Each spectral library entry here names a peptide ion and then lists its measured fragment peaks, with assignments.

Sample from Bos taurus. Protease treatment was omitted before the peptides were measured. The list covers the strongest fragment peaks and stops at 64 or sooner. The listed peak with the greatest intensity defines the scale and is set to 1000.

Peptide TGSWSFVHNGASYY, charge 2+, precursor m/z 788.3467
101.07/45
102.05/55
110.07/160 <imm(H)>
120.08/137 <imm(F)>
129.10/253
130.06/48
131.08/51 <a2>
136.08/888 <imm(Y)>
159.08/170 <b2>
159.09/378 <imm(W)>
165.05/58
178.15/70
182.08/198 <y1>
183.15/51
212.10/43
223.11/211 <int(SY-CO)>
246.11/116 <b3>
246.12/67 <int(SW-CO)>
251.10/125 <int(SY)>
274.12/49 <int(SW)>
337.19/43
345.14/303 <y2>
380.16/43 <int(HNGA)>
386.18/47
404.19/64
414.17/90 <b4-H2O>
449.19/59
501.21/54 <b5-H2O>
558.76/44
598.27/76
619.52/46
645.61/43
648.27/55 <b6-H2O>
666.29/49 <b6>
713.33/151
782.36/52
800.36/85
811.33/276 <y7>
855.69/45
866.44/49
899.41/73
902.41/124 <b8>
910.40/177 <y8>
912.67/49
922.49/49
937.62/44
948.40/253
968.44/61
977.89/52
986.44/58
987.46/45
1016.45/77 <b9>
1055.46/53 <b10-H2O>
1057.47/304 <y9>
1073.47/221 <b10>
1104.10/43
1126.50/119 <b11-H2O>
1144.50/1000 <b11>
1157.60/52
1213.53/904 <b12-H2O>
1231.55/600 <b12>
1231.98/47
1330.58/159 <y11>
1376.60/107 <b13-H2O>
How sure: 99%

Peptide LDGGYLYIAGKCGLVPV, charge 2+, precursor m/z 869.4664
110.07/60
120.08/60
129.10/35
136.08/64 <imm(Y)>
140.12/38
178.16/21
215.14/1000 <y2>
277.15/24 <int(YL)>
278.11/38 <int(GGY)>
314.21/35 <y3>
343.16/25 <b4>
365.14/20
373.19/19 <int(CGLV)>
391.20/31 <int(GGYL)>
393.14/57 <int(DGGY)>
460.22/20
461.20/20
478.23/75 <a5>
488.21/24 <b5-H2O>
501.28/32
506.22/106 <b5>
530.27/39
554.26/32
558.30/128
574.28/33
591.31/46 <a6>
601.35/19
619.31/70 <b6>
629.34/235
643.36/25
667.35/28
669.29/78
742.42/197
754.37/59 <a7>
764.36/31 <b7-H2O>
772.44/33 <y8>
782.37/136 <b7>
806.42/53
843.47/95 <y9>
850.43/21
853.41/53
895.45/74 <b8>
905.49/169
919.50/19
948.81/19
956.55/70 <y10>
966.49/52 <b9>
987.51/19
1018.58/87
1023.52/24 <b10>
1119.62/87 <y11>
1199.84/19
1232.69/68 <y12>
1254.62/26 <b12>
1295.68/49
1309.07/21
1311.64/60 <b13>
1396.74/89
1410.72/19
1413.70/22
1424.72/193 <b14>
1495.80/31 <a15>
1505.78/34 <b15-H2O>
1523.79/423 <b15>
How sure: 99%

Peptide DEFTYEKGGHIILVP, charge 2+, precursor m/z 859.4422
110.07/18 <imm(H)>
116.07/48 <y1>
120.08/42 <imm(F)>
129.10/23
136.08/15 <imm(Y)>
185.09/15
213.16/12 <int(LV)>
215.14/43 <y2>
217.08/31 <a2>
227.17/29 <int(II)>
245.08/109 <b2>
249.12/15 <int(FT)>
256.13/18
392.14/60 <b3>
475.18/34 <b4-H2O>
493.19/56 <b4>
622.33/12
630.29/27 <b11-H2O++>
638.24/29 <b5-H2O>
656.25/12 <b5>
719.45/24
735.41/27
785.30/20 <b6>
785.39/11
818.52/26
848.50/39
886.44/21
898.47/43
947.57/28
999.52/52
1011.56/58
1027.44/26 <b9>
1033.51/36
1110.62/59
1112.61/58
1136.50/141 <a10>
1146.59/93
1164.49/990 <b10>
1211.67/47
1231.55/11
1249.58/317 <a11>
1259.68/83
1263.56/17
1277.57/1000 <b11>
1344.65/16
1358.74/47
1362.66/211 <a12>
1372.65/57 <b12-H2O>
1376.64/30
1390.66/996 <b12>
1475.74/143 <a13>
1485.73/37 <b13-H2O>
1489.72/39
1503.74/689 <b13>
1574.81/76 <a14>
1584.80/20 <b14-H2O>
1602.80/142 <b14>
1716.88/16
1879.95/28
1993.03/35
2140.10/41
2303.16/15
2357.16/21
2374.20/36
How sure: 99%

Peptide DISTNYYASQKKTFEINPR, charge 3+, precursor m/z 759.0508
129.10/27
201.12/166 <a2>
229.12/50 <b2>
316.15/14 <b3>
628.34/10 <y5>
677.67/11
753.04/17 <parent-H2O+++>
775.41/15 <y6>
876.46/32 <y7>
1004.55/18 <y8>
1015.02/11
1347.72/32 <y11>
1418.76/70 <y12>
1581.83/152 <y13>
1744.90/161 <y14>
1842.91/12
1858.94/234 <y15>
1942.97/23 <y16-NH3>
1959.98/234 <y16>
1993.96/46
2010.99/24
2028.99/15 <y17-H2O>
2030.00/89 <y17-NH3>
2047.02/1000 <y17>
2160.09/24 <y18>
2170.08/17
2239.11/24
2258.10/67
2275.13/308 <parent>
How sure: 99%